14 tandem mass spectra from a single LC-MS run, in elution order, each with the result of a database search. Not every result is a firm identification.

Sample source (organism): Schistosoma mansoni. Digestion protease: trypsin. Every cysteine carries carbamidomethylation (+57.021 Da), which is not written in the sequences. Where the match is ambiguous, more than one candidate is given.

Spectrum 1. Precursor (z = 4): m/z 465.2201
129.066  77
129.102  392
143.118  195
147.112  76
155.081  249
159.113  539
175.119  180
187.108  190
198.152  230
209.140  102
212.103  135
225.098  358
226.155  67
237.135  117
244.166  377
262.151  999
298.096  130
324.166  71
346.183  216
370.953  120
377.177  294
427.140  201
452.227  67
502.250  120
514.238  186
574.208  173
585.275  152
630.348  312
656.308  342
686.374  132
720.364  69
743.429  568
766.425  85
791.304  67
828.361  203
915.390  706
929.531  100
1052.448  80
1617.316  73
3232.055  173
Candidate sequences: {"GPGASHVTVHSGDAAHDSR": "99%"}
Molecular formula: C75H116N28O28 | Bonds covered: 11 of 18 | Neutral mass: 1856.851 Da | Order not fixed by the main ion series: G1-P2, A4-V9, G12-D13
What each peak is:
y1 175.119
y2 262.151
y3 377.177
y4 514.238
y5 585.275
y6 656.308
y8 828.361
y9 915.390
y10 1052.448
b2 155.081
b3 212.103
internal SHV 324.166

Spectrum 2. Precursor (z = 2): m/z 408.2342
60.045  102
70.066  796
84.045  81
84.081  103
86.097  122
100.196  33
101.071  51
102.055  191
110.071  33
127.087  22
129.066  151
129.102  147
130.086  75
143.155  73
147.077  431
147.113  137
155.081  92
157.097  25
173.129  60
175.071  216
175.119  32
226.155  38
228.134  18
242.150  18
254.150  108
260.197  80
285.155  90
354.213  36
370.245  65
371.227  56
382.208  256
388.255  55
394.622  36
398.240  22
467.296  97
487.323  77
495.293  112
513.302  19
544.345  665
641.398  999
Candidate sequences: {"SSPGVQLK": "99%"}
Molecular formula: C35H62N10O12 | Bonds covered: 6 of 7 | Neutral mass: 814.454 Da | Order not fixed by the main ion series: none
What each peak is:
y1 147.113
y2 260.197
y3 388.255
y4 487.323
y5 544.345
y6 641.398
b2 175.071
y1-H2O 129.102
y1-NH3 130.086
y3-H2O 370.245
y3-NH3 371.227
a1 60.045
a2 147.077
internal PG-CO 127.087
internal PG 155.081
internal GV 157.097
internal VQ 228.134
internal QL 242.150
internal PGV 254.150
internal GVQ 285.155
internal PGVQ 382.208
internal GVQL 398.240
internal PGVQL 495.293
immonium P 70.066
immonium Q-NH3 84.045
immonium K-NH3 84.081
immonium L/I 86.097
immonium Q 101.071

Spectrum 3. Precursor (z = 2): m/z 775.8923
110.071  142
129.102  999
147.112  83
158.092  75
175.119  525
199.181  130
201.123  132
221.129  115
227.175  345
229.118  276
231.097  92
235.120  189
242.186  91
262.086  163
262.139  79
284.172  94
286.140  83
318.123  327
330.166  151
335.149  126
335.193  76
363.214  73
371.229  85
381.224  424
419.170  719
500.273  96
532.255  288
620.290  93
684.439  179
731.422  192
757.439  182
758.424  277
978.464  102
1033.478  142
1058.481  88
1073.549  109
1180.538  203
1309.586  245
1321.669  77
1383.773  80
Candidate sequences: {"IKEFGQVETQEDK": "90%"}
Molecular formula: C67H107N17O25 | Bonds covered: 6 of 12 | Neutral mass: 1549.770 Da | Order not fixed by the main ion series: I1-K2, G5-E8, T9-E11
What each peak is:
y1 147.112
y2 262.139
y5 620.290
y9 1033.478
y10 1180.538
y11 1309.586
b2 242.186
b3 371.229
y1-H2O 129.102

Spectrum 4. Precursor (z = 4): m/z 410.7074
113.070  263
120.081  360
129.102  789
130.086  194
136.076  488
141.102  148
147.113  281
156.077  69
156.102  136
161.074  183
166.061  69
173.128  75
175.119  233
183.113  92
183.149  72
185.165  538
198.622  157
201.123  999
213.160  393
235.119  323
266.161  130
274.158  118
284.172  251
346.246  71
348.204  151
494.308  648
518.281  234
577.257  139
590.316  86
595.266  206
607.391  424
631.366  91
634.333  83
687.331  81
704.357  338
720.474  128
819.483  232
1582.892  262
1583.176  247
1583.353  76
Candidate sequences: {"DIPHICSINDEAKK": "90%"}
Molecular formula: C69H114N20O24S | Bonds covered: 4 of 13 | Neutral mass: 1638.800 Da | Order not fixed by the main ion series: D1-I8, D10-E11, A12-K13
What each peak is:
y1 147.113
y3 346.246
y5 590.316
y6 704.357
y1-H2O 129.102
y1-NH3 130.086
y6-NH3 687.331
a2 201.123
internal IPH 348.204
internal PHICS 595.266

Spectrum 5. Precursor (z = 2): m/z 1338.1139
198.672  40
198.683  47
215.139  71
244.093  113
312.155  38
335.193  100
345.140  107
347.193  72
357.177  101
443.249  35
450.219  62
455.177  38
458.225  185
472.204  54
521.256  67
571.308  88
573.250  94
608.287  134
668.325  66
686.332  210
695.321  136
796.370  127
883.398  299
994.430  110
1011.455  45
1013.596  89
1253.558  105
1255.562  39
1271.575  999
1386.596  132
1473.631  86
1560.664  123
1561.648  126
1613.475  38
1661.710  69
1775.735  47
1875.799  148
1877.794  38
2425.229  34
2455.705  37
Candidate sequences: {"LTDQLDITNTSSDPYQSTSSADSTK": "99%"}
Molecular formula: C109H175N29O49 | Bonds covered: 17 of 24 | Neutral mass: 2674.213 Da | Order not fixed by the main ion series: L1-T2, D3-Q4, I7-N9, P14-Y15, S23-K25
What each peak is:
y3 335.193
y4 450.219
y5 521.256
y6 608.287
y7 695.321
y8 796.370
y9 883.398
y10 1011.455
y12 1271.575
y13 1386.596
y14 1473.631
y15 1560.664
y16 1661.710
b2 215.139
b4 458.225
b5 571.308
b6 686.332
y10-NH3 994.430
y12-H2O 1253.558
b3-H2O 312.155
b6-H2O 668.325
internal DQ 244.093
internal TDQ 345.140
internal DQL 357.177
internal LDIT 443.249
internal DQLD 472.204

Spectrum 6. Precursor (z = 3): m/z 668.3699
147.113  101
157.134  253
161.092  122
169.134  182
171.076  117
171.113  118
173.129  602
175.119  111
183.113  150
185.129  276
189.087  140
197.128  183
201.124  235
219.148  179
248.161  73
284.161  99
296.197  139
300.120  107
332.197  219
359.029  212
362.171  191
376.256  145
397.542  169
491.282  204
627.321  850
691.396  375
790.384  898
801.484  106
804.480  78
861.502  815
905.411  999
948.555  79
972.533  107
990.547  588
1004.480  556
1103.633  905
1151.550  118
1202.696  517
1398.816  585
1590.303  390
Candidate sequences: {"VTSTESPVVLEGLSIDKTK": "99%"}
Molecular formula: C87H151N21O32 | Bonds covered: 12 of 18 | Neutral mass: 2002.088 Da | Order not fixed by the main ion series: V1-T2, S3-S6, P7-V8, S14-I15
What each peak is:
y1 147.113
y2 248.161
y3 376.256
y4 491.282
y6 691.396
y7 804.480
y8 861.502
y9 990.547
y10 1103.633
y11 1202.696
y13 1398.816
b2 201.124
y9-H2O 972.533
b2-H2O 183.113
a2 173.129
internal TS-CO 161.092
internal PV-CO 169.134
internal TS-H2O 171.076
internal GL 171.113
internal TS 189.087
internal PV 197.128
internal SPV 284.161
internal PVV 296.197
Probably mixed in: ALFVDYPGSGGPR (2+, m/z 668.34): y1 175.119, b2 185.129, b3 332.197, y7 627.321, y8 790.384, y9 905.411, y10 1004.480, y11 1151.550

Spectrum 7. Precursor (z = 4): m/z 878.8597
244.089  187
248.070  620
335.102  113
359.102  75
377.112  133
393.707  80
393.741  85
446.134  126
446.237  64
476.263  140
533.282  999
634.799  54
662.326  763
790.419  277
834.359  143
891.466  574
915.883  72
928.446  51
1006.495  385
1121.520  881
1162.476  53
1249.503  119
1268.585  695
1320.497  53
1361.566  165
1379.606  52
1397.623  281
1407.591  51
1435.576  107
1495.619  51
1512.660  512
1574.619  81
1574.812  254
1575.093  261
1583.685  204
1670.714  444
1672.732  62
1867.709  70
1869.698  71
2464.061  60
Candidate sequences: {"SCSECMGIRPACSWCSADEFDDTKEGPGFR": "99%"}
Molecular formula: C143H214N42O52S5 | Bonds covered: 17 of 29 | Neutral mass: 3511.410 Da | Order not fixed by the main ion series: S1-C2, E4-M6, G7-A11, C12-W14, P27-R30
What each peak is:
y4 476.263
y5 533.282
y6 662.326
y7 790.419
y8 891.466
y8²⁺ 446.237
y9 1006.495
y10 1121.520
y11 1268.585
y11²⁺ 634.799
y12 1397.623
y13 1512.660
y14 1583.685
y15 1670.714
y16²⁺ 915.883
y24²⁺ 1379.606
b2 248.070
b3 335.102
b11 1249.503
y13-NH3 1495.619
b4-H2O 446.134
internal CSE-H2O 359.102
internal CSE 377.112

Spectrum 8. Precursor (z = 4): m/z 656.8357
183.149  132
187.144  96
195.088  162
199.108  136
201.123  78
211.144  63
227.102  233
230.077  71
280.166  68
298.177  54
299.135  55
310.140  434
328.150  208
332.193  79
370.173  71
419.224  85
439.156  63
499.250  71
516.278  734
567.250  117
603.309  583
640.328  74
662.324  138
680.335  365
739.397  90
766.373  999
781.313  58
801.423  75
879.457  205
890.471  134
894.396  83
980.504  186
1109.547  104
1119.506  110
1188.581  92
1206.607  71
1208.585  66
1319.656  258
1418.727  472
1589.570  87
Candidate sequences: {"GHEDKIPISIDNVPETIYSPSNAK": "99%"}
Molecular formula: C115H182N30O40 | Bonds covered: 15 of 23 | Neutral mass: 2623.314 Da | Order not fixed by the main ion series: G1-H2, E3-D4, P7-I8, S9-N12, N22-K24
What each peak is:
y3 332.193
y4 419.224
y5 516.278
y6 603.309
y7 766.373
y8 879.457
y9 980.504
y10 1109.547
y11 1206.607
b2 195.088
b4 439.156
b5 567.250
b6 680.335
b8 890.471
b12 1319.656
b13 1418.727
y2-NH3 201.123
y5-NH3 499.250
b6-H2O 662.324
b11-NH3 1188.581
internal IP-CO 183.149
internal PE-CO 199.108
internal IP 211.144
internal PE 227.102
internal DN 230.077
internal PIS-H2O 280.166
internal PIS 298.177
internal PSN 299.135
internal PET-H2O 310.140
internal PET 328.150
internal PSNA 370.173
internal PISIDN 640.328

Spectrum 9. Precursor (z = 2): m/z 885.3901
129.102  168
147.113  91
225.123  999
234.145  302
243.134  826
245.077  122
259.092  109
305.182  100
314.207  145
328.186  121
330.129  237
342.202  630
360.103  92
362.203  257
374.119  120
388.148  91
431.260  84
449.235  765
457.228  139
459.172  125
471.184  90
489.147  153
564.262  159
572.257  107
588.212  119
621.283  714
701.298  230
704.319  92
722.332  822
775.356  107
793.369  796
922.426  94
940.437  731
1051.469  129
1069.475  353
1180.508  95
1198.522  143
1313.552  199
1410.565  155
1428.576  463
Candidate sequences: {"[Acetyl]-SIVDDEEFATGDSGASK": "99%"}
Molecular formula: C73H112N18O33 | Bonds covered: 15 of 16 | Neutral mass: 1768.766 Da | Order not fixed by the main ion series: S1-I2
What each peak is:
y1 147.113
y2 234.145
y3 305.182
y4 362.203
y5 449.235
y6 564.262
y7 621.283
y8 722.332
y9 793.369
y10 940.437
y11 1069.475
y12 1198.522
y13 1313.552
y14 1428.576
b2 243.134
b3 342.202
b4 457.228
b5 572.257
b6 701.298
y1-H2O 129.102
y8-H2O 704.319
y9-H2O 775.356
y10-H2O 922.426
y11-H2O 1051.469
y12-H2O 1180.508
y14-H2O 1410.565
b2-H2O 225.123
a3 314.207
internal DE 245.077
internal EE 259.092
internal IVD 328.186
internal VDD 330.129
internal DDE 360.103
internal DEE 374.119
internal VDDE 459.172
internal DDEE 489.147

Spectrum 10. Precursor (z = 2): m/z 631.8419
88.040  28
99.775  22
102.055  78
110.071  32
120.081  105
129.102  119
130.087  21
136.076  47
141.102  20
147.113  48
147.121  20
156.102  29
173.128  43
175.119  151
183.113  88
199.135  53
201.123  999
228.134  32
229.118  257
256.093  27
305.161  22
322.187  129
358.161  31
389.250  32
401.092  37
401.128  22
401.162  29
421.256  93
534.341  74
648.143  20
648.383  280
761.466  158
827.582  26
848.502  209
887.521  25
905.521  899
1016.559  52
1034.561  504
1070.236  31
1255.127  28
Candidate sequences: {"DLEGSINLVFR": "99%"}
Molecular formula: C56H91N15O18 | Bonds covered: 9 of 10 | Neutral mass: 1261.669 Da | Order not fixed by the main ion series: D1-L2
What each peak is:
y1 175.119
y2 322.187
y3 421.256
y4 534.341
y5 648.383
y6 761.466
y7 848.502
y8 905.521
y9 1034.561
b2 229.118
b3 358.161
y2-NH3 305.161
y9-H2O 1016.559
a1 88.040
a2 201.123
internal IN 228.134
immonium E 102.055
immonium F 120.081

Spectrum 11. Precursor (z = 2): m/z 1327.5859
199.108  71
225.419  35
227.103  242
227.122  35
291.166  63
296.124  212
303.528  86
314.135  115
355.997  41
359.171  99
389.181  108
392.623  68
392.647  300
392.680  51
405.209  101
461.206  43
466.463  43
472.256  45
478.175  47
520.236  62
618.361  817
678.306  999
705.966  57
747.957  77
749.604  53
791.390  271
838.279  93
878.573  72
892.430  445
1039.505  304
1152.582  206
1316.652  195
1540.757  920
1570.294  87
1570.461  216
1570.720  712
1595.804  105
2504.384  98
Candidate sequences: {"DYPESFCTNPQYLFTIGTDNSGK": "90%"}
Molecular formula: C117H168N28O41S | Bonds covered: 9 of 22 | Neutral mass: 2653.157 Da | Order not fixed by the main ion series: D1-N9, P10-Y12, G17-T18, S21-K23
What each peak is:
y3 291.166
y4 405.209
y5 520.236
y7 678.306
y8 791.390
y9 892.430
y10 1039.505
y11 1152.582
y14 1540.757
internal PE-CO 199.108
internal PE 227.103
internal PES-H2O 296.124
internal PES 314.135
internal PQY 389.181
internal PESF 461.206

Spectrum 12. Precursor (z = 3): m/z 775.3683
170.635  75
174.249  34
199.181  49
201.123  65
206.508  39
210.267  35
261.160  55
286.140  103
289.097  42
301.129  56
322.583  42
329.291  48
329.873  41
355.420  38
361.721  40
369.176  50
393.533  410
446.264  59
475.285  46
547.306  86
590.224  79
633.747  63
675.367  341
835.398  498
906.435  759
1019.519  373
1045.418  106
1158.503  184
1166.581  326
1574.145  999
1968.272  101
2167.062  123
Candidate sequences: {"DGIESNWENIFLACGATEAVK": "90%"}
Molecular formula: C101H154N26O35S | Bonds covered: 9 of 20 | Neutral mass: 2323.083 Da | Order not fixed by the main ion series: D1-I3, E4-N9, G15-A16, E18-K21
What each peak is:
y4 446.264
y5 547.306
y7 675.367
y8 835.398
y9 906.435
y10 1019.519
y11 1166.581
b3 286.140
b9 1045.418
b10 1158.503
internal IF 261.160
internal ACG 289.097
internal NW 301.129

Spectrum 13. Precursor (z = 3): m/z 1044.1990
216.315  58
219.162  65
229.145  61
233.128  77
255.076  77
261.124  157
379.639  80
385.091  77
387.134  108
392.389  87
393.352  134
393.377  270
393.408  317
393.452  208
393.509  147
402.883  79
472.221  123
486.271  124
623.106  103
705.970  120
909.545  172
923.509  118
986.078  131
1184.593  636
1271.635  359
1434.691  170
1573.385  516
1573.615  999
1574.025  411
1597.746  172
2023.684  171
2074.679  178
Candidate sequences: {"M[Oxidation]PLKINFLPYQTAYYSPVFMTTDFVK": "60%"}
Neutral mass: 3129.575 Da
What each peak is:
y10 1184.593
y11 1271.635
y12 1434.691
y13 1597.746
b4 486.271
b8-CH4SO 909.545

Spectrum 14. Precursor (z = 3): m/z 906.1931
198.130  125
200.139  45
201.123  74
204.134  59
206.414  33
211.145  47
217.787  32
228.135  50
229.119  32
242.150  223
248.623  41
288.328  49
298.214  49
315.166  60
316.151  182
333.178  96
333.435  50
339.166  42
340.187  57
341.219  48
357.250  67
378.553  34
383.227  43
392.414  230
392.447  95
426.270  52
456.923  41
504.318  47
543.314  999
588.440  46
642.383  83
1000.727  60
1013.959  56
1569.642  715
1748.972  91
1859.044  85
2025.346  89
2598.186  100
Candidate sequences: {"ALLQVQLNELVDRDLIQLVPLEGK": "90%"}
Molecular formula: C122H210N32O37 | Bonds covered: 6 of 23 | Neutral mass: 2715.557 Da | Order not fixed by the main ion series: A1-L3, V5-L18, P20-L21, G23-K24
What each peak is:
y2 204.134
y3 333.178
y5 543.314
y6 642.383
b3 298.214
b4 426.270
y3-H2O 315.166
y3-NH3 316.151
internal PLE 340.187
internal LQV 341.219